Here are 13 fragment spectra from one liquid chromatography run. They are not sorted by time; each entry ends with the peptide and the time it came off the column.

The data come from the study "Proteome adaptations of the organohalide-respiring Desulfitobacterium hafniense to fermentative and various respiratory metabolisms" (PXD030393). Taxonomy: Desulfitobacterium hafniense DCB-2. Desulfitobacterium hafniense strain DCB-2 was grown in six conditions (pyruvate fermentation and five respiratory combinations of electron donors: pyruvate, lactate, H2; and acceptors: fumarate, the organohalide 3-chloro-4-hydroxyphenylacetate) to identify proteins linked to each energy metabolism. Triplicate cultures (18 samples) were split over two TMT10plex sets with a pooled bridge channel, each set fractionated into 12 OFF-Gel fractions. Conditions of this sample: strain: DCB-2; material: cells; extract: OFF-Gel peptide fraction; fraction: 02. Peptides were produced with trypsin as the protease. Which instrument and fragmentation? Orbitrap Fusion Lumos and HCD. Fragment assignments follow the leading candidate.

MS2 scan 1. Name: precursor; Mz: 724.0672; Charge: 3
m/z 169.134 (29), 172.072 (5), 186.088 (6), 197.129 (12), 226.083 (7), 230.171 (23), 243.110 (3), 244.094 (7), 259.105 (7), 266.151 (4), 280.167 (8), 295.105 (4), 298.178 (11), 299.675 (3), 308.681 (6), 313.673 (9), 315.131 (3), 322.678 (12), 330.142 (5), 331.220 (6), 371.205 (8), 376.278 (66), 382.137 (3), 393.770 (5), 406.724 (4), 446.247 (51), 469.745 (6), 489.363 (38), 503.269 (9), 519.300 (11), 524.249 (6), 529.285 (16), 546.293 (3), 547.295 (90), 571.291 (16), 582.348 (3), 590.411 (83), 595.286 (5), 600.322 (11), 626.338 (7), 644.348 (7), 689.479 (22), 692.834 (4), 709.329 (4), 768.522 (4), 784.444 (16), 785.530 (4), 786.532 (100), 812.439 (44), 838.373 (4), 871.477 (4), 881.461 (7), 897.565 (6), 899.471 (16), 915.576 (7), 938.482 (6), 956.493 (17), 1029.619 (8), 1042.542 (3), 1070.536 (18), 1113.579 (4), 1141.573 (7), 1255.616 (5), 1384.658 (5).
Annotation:
* 169.134 = int PV-CO
* 172.072 = int GN
* 186.088 = int NA
* 197.129 = int PV
* 226.083 = int NE-H2O
* 230.171 = intact tag
* 243.110 = int GNA
* 244.094 = int NE
* 259.105 = int SGN
* 266.151 = int PPA
* 280.167 = int PVT-H2O
* 298.178 = int PVT
* 315.131 = int ANE
* 330.142 = int ASGN
* 331.220 = b1
* 376.278 = y1
* 393.770 = y5(2+)
* 446.247 = b2
* 489.363 = y2
* 519.300 = a3
* 524.249 = int PPASGN
* 529.285 = b3-H2O
* 547.295 = b3
* 590.411 = y3
* 626.338 = b4-H2O
* 644.348 = b4
* 689.479 = y4
* 768.522 = y5-H2O
* 784.444 = a6
* 786.532 = y5
* 812.439 = b6
* 871.477 = a7
* 881.461 = b7-H2O
* 897.565 = y6-H2O
* 899.471 = b7
* 915.576 = y6
* 938.482 = b8-H2O
* 956.493 = b8
* 1029.619 = y7
* 1042.542 = a9
* 1070.536 = b9
* 1113.579 = a10
* 1141.573 = b10
* 1255.616 = b11
* 1384.658 = b12
Interpretation: [TMT6plex]-TDTPPASGNANEPVTIK[TMT6plex] (confidence 0.99)
Elution time: 73.0 minutes

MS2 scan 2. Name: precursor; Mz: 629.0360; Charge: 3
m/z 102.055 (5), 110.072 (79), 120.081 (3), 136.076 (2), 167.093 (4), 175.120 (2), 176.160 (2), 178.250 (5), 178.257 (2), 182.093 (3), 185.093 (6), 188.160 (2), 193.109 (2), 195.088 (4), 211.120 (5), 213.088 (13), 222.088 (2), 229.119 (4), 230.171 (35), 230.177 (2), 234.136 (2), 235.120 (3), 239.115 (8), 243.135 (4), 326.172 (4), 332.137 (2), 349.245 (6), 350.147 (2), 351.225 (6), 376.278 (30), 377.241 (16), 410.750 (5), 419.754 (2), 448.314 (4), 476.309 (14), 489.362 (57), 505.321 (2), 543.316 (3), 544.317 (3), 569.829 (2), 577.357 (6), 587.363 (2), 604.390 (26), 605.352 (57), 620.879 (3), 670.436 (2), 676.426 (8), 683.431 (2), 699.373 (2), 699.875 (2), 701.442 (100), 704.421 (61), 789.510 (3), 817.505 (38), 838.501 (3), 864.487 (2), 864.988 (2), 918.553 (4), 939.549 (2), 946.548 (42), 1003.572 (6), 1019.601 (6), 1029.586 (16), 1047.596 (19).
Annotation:
* 102.055 = immonium E
* 110.072 = immonium H
* 120.081 = immonium F
* 185.093 = int PD-CO
* 211.120 = int TH-CO
* 213.088 = int PD
* 229.119 = int VE
* 230.171 = intact tag
* 235.120 = int HP
* 239.115 = int TH
* 243.135 = int LE
* 326.172 = int PDI
* 349.245 = a1
* 350.147 = int HPD
* 351.225 = y4(2+)
* 376.278 = y1
* 377.241 = b1
* 410.750 = y5-H2O(2+)
* 419.754 = y5(2+)
* 448.314 = a2
* 476.309 = b2
* 489.362 = y2
* 577.357 = a3
* 587.363 = y3-NH3
* 604.390 = y3
* 605.352 = b3
* 676.426 = a4
* 683.431 = y4-H2O
* 701.442 = y4
* 704.421 = b4
* 789.510 = a5
* 817.505 = b5
* 838.501 = y5
* 918.553 = a6
* 939.549 = y6
* 946.548 = b6
* 1019.601 = a7
* 1029.586 = b7-H2O
* 1047.596 = b7
Interpretation: [TMT6plex]-FVEVLETHPDIK[TMT6plex] (confidence 0.99)
Elution time: 95.4 minutes

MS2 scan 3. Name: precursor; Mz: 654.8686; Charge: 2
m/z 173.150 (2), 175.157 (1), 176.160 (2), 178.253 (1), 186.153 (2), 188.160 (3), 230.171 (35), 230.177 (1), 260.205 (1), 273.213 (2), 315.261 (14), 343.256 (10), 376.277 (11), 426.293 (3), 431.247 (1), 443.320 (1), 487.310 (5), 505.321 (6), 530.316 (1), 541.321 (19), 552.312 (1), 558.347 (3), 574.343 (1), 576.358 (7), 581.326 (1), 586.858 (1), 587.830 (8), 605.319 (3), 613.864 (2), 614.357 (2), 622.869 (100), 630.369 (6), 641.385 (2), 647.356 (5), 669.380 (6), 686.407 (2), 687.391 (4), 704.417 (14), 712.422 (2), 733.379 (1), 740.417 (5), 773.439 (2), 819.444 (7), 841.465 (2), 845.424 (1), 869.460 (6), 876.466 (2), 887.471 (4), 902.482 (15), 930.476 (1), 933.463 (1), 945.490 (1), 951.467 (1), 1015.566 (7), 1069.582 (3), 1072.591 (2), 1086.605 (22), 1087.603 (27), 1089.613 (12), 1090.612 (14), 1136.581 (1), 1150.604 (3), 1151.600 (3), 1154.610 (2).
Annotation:
* 230.171 = intact tag
* 315.261 = a1
* 343.256 = b1
* 376.277 = y1
* 426.293 = b2-CH4SO
* 487.310 = y2-H2O
* 505.321 = y2
* 541.321 = b3-CH4SO
* 558.347 = y3-H2O
* 576.358 = y3
* 605.319 = b3
* 622.869 = prec-CH4SO(2+)
* 669.380 = b4-CH4SO
* 686.407 = y4-H2O
* 687.391 = y4-NH3
* 704.417 = y4
* 733.379 = b4
* 740.417 = b5-CH4SO
* 819.444 = y5
* 869.460 = b6-CH4SO
* 902.482 = y6-CH4SO
* 933.463 = b6
Interpretation: [TMT6plex]-LM[Oxidation]DQAEK[TMT6plex] (confidence 0.99)
Elution time: 60.1 minutes

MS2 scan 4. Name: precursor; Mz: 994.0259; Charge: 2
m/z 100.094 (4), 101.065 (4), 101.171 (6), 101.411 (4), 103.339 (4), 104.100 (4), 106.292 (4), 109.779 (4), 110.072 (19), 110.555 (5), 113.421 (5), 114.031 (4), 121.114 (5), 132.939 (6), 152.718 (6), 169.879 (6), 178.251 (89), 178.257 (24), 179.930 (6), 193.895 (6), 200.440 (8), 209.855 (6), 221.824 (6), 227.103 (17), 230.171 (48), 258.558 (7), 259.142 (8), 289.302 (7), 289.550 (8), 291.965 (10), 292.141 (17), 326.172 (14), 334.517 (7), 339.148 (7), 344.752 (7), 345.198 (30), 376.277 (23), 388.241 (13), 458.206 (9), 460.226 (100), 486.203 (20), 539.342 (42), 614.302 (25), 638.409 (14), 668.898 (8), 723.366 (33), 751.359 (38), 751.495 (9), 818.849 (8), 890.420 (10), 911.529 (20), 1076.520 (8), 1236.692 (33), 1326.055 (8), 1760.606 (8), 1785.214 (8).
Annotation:
* 110.072 = immonium H
* 227.103 = int PE
* 230.171 = intact tag
* 292.141 = int PGH
* 326.172 = int PEV
* 345.198 = b1
* 376.277 = y1
* 460.226 = b2
* 486.203 = int PEVC[Carbamidomethyl]
* 539.342 = y2
* 614.302 = b4
* 638.409 = y3
* 723.366 = a5
* 751.359 = b5
* 751.495 = y4
* 911.529 = y5
* 1076.520 = b8
* 1236.692 = y8
Interpretation: [TMT6plex]-DDPGHPEVC[Carbamidomethyl]IVYK[TMT6plex] (confidence 0.99)
Elution time: 77.4 minutes

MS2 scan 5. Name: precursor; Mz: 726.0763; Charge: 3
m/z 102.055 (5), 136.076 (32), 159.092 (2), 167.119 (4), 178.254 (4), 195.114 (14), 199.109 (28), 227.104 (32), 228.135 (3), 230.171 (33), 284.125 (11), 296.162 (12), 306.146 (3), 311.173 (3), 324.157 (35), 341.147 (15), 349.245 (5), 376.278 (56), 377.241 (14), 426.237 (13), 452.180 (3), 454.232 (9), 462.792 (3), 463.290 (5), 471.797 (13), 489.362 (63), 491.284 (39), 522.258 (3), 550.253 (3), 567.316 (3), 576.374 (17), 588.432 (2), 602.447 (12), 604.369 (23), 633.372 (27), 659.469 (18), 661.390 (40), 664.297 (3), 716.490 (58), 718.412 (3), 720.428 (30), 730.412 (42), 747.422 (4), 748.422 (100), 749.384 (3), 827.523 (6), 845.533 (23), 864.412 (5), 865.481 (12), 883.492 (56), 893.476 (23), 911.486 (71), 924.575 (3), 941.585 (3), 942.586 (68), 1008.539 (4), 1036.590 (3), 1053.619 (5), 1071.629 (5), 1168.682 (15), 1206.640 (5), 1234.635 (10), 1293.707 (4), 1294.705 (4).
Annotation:
* 102.055 = immonium E
* 136.076 = immonium Y
* 167.119 = int PP-CO
* 195.114 = int PP
* 199.109 = int PE-CO
* 227.104 = int PE
* 228.135 = int NI
* 230.171 = intact tag
* 284.125 = int PEG
* 306.146 = int PPE-H2O
* 324.157 = int PPE
* 341.147 = int PEGG
* 349.245 = a1
* 376.278 = y1
* 377.241 = b1
* 454.232 = int PEGGI
* 462.792 = y7-H2O(2+)
* 463.290 = a2
* 471.797 = y7(2+)
* 489.362 = y2
* 491.284 = b2
* 550.253 = int PPEPE
* 567.316 = int PEGGII
* 576.374 = a3
* 602.447 = y3
* 604.369 = b3
* 633.372 = y10(2+)
* 659.469 = y4
* 661.390 = b4
* 716.490 = y5
* 720.428 = a5
* 730.412 = b5-H2O
* 748.422 = b5
* 827.523 = y6-H2O
* 845.533 = y6
* 883.492 = a6
* 893.476 = b6-H2O
* 911.486 = b6
* 924.575 = y7-H2O
* 942.586 = y7
* 1008.539 = b7
* 1053.619 = y8-H2O
* 1071.629 = y8
* 1168.682 = y9
* 1206.640 = a9
* 1234.635 = b9
Interpretation: [TMT6plex]-FNIGSYPPEPEGGIIK[TMT6plex] (confidence 0.99)
Another precursor seems to contribute: [TMT6plex]-WFGEDIVK[TMT6plex], 2+, precursor 726.42. Ions: y3 588.432, b4 749.384, b5 864.412, y7 1036.590
Elution time: 101.9 minutes

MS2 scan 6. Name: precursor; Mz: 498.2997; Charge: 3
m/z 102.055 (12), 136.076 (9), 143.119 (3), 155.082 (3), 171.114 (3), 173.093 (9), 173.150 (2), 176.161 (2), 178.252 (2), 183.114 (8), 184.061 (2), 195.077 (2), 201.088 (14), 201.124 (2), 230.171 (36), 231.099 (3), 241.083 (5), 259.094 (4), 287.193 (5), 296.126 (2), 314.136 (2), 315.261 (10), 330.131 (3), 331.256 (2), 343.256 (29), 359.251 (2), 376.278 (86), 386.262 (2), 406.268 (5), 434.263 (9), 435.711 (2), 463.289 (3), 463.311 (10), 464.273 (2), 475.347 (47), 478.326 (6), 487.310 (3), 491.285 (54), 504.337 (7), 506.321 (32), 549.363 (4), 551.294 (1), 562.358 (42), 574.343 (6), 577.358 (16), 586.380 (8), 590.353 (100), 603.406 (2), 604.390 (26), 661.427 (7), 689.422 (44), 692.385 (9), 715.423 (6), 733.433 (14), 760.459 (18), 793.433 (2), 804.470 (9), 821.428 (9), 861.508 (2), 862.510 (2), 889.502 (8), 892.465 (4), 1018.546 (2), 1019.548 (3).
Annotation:
* 102.055 = immonium E
* 143.119 = int VA-CO
* 171.114 = int VA
* 173.093 = int AE-CO
* 201.088 = int AE
* 230.171 = intact tag
* 231.099 = int EE-CO
* 241.083 = int EE-H2O
* 259.094 = int EE
* 287.193 = b1
* 330.131 = int AEE
* 359.251 = y1-NH3
* 376.278 = y1
* 406.268 = a2
* 434.263 = b2
* 463.289 = a3
* 475.347 = y2
* 491.285 = b3
* 562.358 = a4
* 586.380 = y3-H2O
* 590.353 = b4
* 604.390 = y3
* 661.427 = a5
* 689.422 = b5
* 715.423 = y4-H2O
* 733.433 = y4
* 760.459 = b6
* 804.470 = y5
* 861.508 = a7
* 862.510 = a7 iso1
* 889.502 = b7
* 1018.546 = b8
* 1019.548 = b8 iso1
Interpretation: [TMT6plex]-GFGVVAEEVK[TMT6plex] (confidence 0.99)
Elution time: 87.9 minutes

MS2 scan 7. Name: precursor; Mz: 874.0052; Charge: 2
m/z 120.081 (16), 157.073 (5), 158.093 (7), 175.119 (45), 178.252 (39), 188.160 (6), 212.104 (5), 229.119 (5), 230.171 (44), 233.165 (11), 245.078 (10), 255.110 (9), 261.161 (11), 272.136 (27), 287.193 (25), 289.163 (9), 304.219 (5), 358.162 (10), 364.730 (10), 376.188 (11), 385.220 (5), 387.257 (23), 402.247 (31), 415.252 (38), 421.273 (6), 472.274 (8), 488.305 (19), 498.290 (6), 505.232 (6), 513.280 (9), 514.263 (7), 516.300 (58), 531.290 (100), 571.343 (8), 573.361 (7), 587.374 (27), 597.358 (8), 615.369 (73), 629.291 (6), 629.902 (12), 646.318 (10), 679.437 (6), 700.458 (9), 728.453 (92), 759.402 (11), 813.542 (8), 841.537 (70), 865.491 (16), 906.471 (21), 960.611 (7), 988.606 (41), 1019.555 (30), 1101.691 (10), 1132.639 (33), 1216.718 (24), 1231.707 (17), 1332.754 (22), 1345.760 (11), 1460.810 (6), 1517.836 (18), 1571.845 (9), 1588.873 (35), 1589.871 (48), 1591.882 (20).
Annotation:
* 120.081 = immonium F
* 158.093 = y1-NH3
* 175.119 = y1
* 229.119 = int ID
* 230.171 = intact tag
* 233.165 = int LF-CO
* 245.078 = int DE
* 261.161 = int LF
* 272.136 = y2-NH3
* 287.193 = b1
* 289.163 = y2
* 358.162 = int IDE
* 376.188 = int FID
* 385.220 = y3-NH3
* 387.257 = a2
* 402.247 = y3
* 415.252 = b2
* 488.305 = a3
* 498.290 = b3-H2O
* 505.232 = int FIDE
* 513.280 = y4-H2O
* 514.263 = y4-NH3
* 516.300 = b3
* 531.290 = y4
* 587.374 = a4
* 597.358 = b4-H2O
* 615.369 = b4
* 629.291 = y5-NH3
* 646.318 = y5
* 700.458 = a5
* 728.453 = b5
* 759.402 = y6
* 813.542 = a6
* 841.537 = b6
* 865.491 = prec-NH3(2+)
* 906.471 = y7
* 960.611 = a7
* 988.606 = b7
* 1019.555 = y8
* 1101.691 = b8
* 1132.639 = y9
* 1216.718 = b9
* 1231.707 = y10
* 1332.754 = y11
* 1345.760 = b10
* 1460.810 = y12
Interpretation: [TMT6plex]-GQTVLLFIDEINR (confidence 0.99)
Elution time: 118.0 minutes

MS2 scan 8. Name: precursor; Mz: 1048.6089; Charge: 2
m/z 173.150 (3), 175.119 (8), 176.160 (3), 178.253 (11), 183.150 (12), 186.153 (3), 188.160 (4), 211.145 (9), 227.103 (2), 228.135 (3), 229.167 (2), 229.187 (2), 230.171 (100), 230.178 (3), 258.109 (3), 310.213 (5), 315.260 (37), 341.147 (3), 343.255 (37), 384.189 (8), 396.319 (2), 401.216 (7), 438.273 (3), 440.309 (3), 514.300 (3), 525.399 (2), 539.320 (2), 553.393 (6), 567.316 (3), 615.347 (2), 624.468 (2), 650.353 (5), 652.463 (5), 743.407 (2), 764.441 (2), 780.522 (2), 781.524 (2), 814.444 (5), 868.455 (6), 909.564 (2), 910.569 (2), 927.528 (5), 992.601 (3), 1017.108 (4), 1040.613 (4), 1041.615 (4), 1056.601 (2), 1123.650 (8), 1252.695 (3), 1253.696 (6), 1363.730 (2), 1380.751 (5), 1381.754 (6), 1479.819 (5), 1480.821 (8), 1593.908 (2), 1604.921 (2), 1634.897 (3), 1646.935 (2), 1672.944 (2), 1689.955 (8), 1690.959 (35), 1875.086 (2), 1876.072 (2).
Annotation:
* 175.119 = y1
* 230.171 = intact tag
* 310.213 = int PIV
* 315.260 = a1
* 343.255 = b1
* 384.189 = y3-NH3
* 401.216 = y3
* 438.273 = int PIVQ
* 440.309 = b2
* 514.300 = y4
* 525.399 = a3
* 553.393 = b3
* 567.316 = int PIVQE
* 615.347 = y5
* 624.468 = a4
* 652.463 = b4
* 743.407 = y6
* 780.522 = b5
* 814.444 = y7
* 909.564 = b6
* 910.569 = b6 iso1
* 927.528 = y8
* 992.601 = b7-CH4SO
* 1040.613 = y9
* 1041.615 = y9 iso1
* 1056.601 = b7
* 1123.650 = y10-CH4SO
* 1252.695 = y11-CH4SO
* 1380.751 = y12-CH4SO
* 1381.754 = y12-CH4SO iso1
* 1479.819 = y13-CH4SO
* 1480.821 = y13-CH4SO iso1
* 1689.955 = y15-CH4SO
Interpretation: [TMT6plex]-IPIVQEM[Oxidation]ILAQTLPER (confidence 0.99)
Elution time: 111.4 minutes

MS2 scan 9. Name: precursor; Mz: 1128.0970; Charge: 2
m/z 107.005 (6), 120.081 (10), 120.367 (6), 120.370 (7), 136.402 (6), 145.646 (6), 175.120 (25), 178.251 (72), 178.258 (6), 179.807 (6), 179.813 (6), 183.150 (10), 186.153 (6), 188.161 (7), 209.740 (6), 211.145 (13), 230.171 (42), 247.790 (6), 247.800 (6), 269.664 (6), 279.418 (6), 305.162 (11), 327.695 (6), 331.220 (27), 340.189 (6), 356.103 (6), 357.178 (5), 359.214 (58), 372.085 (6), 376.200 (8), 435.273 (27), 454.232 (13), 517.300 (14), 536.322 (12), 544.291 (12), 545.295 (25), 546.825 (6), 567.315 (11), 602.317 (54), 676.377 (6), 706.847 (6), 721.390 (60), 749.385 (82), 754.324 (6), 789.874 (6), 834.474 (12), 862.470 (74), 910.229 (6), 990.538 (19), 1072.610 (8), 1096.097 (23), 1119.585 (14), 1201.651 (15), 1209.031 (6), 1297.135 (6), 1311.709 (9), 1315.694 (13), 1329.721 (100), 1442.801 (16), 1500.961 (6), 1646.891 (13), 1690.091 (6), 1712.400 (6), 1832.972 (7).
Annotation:
* 120.081 = immonium F
* 175.120 = y1
* 183.150 = int LP-CO
* 211.145 = int LP
* 230.171 = intact tag
* 305.162 = y2-NH3
* 331.220 = a1
* 340.189 = int PIE
* 357.178 = int IEN
* 359.214 = b1
* 435.273 = y3
* 454.232 = int PIEN
* 517.300 = a2
* 536.322 = y4
* 545.295 = b2
* 567.315 = int PIENI
* 602.317 = b3
* 676.377 = y6-CH4SO
* 721.390 = a4
* 749.385 = b4
* 834.474 = a5
* 862.470 = b5
* 990.538 = y9-CH4SO
* 1072.610 = b7
* 1096.097 = prec-CH4SO(2+)
* 1119.585 = prec-NH3(2+)
* 1201.651 = b8
* 1315.694 = b9
* 1329.721 = y12-CH4SO
* 1442.801 = y13-CH4SO
* 1646.891 = y15-CH4SO
* 1832.972 = y16-CH4SO
Interpretation: [TMT6plex]-EWGFLPIENISGM[Oxidation]TLFR (confidence 0.99)
Elution time: 124.1 minutes

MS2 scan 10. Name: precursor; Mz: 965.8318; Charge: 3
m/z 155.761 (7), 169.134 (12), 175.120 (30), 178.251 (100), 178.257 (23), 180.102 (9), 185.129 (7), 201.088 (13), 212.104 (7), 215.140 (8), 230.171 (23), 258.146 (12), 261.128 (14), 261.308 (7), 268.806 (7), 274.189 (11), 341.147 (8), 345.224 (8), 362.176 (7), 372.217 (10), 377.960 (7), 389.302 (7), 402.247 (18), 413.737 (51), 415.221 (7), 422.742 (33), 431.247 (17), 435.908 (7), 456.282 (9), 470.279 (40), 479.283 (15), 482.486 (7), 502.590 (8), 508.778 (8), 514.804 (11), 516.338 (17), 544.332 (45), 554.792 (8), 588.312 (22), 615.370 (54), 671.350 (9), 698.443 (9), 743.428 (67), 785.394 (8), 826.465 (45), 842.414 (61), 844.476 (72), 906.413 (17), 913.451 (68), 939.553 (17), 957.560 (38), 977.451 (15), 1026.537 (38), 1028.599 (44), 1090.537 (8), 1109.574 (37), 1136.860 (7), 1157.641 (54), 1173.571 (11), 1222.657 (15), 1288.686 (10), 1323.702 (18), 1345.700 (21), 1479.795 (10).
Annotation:
* 175.120 = y1
* 185.129 = int IA
* 201.088 = int AE
* 215.140 = int TL
* 230.171 = intact tag
* 258.146 = int GVT
* 261.128 = int LM[Oxidation]
* 274.189 = y2
* 345.224 = y3
* 362.176 = int TLM[Oxidation]
* 402.247 = y4
* 415.221 = int TLAE
* 431.247 = b2
* 516.338 = a3
* 544.332 = b3
* 588.312 = y6
* 615.370 = b4
* 671.350 = y7-CH4SO
* 743.428 = b5
* 785.394 = y8-CH4SO
* 826.465 = b6-H2O
* 842.414 = y9-CH4SO
* 844.476 = b6
* 906.413 = y9
* 913.451 = y10-CH4SO
* 939.553 = b7-H2O
* 957.560 = b7
* 977.451 = y10
* 1026.537 = y11-CH4SO
* 1028.599 = b8
* 1090.537 = y11
* 1157.641 = b9
* 1173.571 = y12-CH4SO
* 1288.686 = b10
* 1345.700 = b11
Interpretation: [TMT6plex]-SNIAQTLAEMGVTLM[Oxidation]LAGNM[Oxidation]GEGAVR (confidence 0.98)
Elution time: 123.7 minutes

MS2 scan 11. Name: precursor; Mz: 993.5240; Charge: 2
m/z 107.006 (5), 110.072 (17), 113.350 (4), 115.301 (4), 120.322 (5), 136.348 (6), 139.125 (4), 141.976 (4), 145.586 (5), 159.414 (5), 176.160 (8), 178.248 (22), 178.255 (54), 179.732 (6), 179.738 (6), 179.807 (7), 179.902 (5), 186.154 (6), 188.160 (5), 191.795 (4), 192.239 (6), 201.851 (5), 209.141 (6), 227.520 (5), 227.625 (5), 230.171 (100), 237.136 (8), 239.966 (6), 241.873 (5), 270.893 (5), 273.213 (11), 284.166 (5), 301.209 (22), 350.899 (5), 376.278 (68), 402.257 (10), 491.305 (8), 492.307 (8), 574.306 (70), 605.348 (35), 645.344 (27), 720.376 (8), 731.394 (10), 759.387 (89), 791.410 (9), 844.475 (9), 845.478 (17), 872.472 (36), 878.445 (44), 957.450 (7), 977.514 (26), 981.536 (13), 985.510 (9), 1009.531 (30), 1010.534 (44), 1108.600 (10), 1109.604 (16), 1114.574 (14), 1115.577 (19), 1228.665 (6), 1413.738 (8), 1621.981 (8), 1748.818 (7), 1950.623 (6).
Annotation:
* 110.072 = immonium H
* 209.141 = int HV-CO
* 230.171 = intact tag
* 237.136 = int HV
* 273.213 = a1
* 301.209 = b1
* 376.278 = y1
* 402.257 = b2
* 491.305 = y2
* 574.306 = b4
* 605.348 = y3
* 645.344 = b5
* 720.376 = y4
* 731.394 = a6
* 759.387 = b6
* 791.410 = y5
* 844.475 = a7
* 872.472 = b7
* 878.445 = y6
* 977.514 = y7
* 981.536 = a8
* 1009.531 = b8
* 1108.600 = b9
* 1114.574 = y8
* 1115.577 = y8 iso1
Interpretation: [TMT6plex]-ATGDANIHVSADNDK[TMT6plex] (confidence 0.99)
Elution time: 60.3 minutes

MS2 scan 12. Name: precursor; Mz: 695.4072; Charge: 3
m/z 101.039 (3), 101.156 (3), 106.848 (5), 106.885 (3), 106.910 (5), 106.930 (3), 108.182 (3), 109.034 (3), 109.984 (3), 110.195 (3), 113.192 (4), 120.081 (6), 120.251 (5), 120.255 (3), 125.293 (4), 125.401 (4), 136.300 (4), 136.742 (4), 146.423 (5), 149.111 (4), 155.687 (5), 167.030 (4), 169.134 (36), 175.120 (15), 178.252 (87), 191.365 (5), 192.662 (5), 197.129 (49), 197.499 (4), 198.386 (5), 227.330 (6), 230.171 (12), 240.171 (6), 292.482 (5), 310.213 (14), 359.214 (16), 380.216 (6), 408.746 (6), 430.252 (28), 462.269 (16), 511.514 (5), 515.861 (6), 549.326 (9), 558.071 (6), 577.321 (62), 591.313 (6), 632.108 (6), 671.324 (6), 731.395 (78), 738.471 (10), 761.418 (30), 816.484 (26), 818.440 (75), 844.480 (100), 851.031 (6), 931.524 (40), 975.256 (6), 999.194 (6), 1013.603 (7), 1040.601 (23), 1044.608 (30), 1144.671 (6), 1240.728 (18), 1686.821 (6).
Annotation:
* 120.081 = immonium F
* 169.134 = int PV-CO
* 175.120 = y1
* 197.129 = int PV
* 230.171 = intact tag
* 310.213 = int LPV
* 359.214 = b1
* 430.252 = b2
* 462.269 = y4
* 549.326 = a3
* 577.321 = b3
* 591.313 = y5
* 731.395 = b5
* 761.418 = y7
* 816.484 = a6
* 818.440 = y8
* 844.480 = b6
* 931.524 = y9
* 1040.601 = b8
* 1044.608 = y10
* 1240.728 = y12
Interpretation: [TMT6plex]-EAFPGLPVIIGGIESSLR (confidence 0.99)
Elution time: 127.6 minutes

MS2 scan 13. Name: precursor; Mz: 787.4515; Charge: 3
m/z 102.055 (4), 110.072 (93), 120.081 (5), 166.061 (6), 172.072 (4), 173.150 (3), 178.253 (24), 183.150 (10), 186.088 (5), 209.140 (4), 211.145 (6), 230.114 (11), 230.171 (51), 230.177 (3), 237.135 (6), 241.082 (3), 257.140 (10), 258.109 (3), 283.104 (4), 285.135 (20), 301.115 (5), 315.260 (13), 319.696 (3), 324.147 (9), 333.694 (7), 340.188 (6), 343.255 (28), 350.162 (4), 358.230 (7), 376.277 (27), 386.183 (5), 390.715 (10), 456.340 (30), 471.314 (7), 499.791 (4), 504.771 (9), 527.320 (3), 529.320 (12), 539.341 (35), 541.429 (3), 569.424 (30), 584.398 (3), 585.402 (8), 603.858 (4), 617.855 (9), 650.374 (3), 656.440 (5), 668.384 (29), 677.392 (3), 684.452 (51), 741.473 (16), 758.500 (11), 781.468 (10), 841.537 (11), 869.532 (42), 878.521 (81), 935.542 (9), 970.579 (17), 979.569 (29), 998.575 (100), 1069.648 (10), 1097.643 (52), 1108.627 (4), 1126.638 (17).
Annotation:
* 102.055 = immonium E
* 110.072 = immonium H
* 120.081 = immonium F
* 183.150 = int PI-CO
* 186.088 = int GQ
* 209.140 = int VH-CO
* 211.145 = int PI
* 230.114 = int QE-CO
* 230.171 = intact tag
* 237.135 = int VH
* 257.140 = int HF-CO
* 258.109 = int QE
* 285.135 = int HF
* 301.115 = int DGQ
* 315.260 = a1
* 340.188 = int PIE
* 343.255 = b1
* 376.277 = y1
* 386.183 = int HFT
* 456.340 = b2
* 539.341 = y2
* 541.429 = a3
* 569.424 = b3
* 617.855 = b9(2+)
* 650.374 = y3-H2O
* 668.384 = y3
* 684.452 = b4
* 741.473 = b5
* 781.468 = y4
* 841.537 = a6
* 869.532 = b6
* 878.521 = y5
* 970.579 = a7
* 979.569 = y6
* 998.575 = b7
* 1069.648 = a8
* 1097.643 = b8
* 1108.627 = y7-H2O
* 1126.638 = y7
Interpretation: [TMT6plex]-ILLDGQEVHFTPIEYK[TMT6plex] (confidence 0.99)
Elution time: 105.4 minutes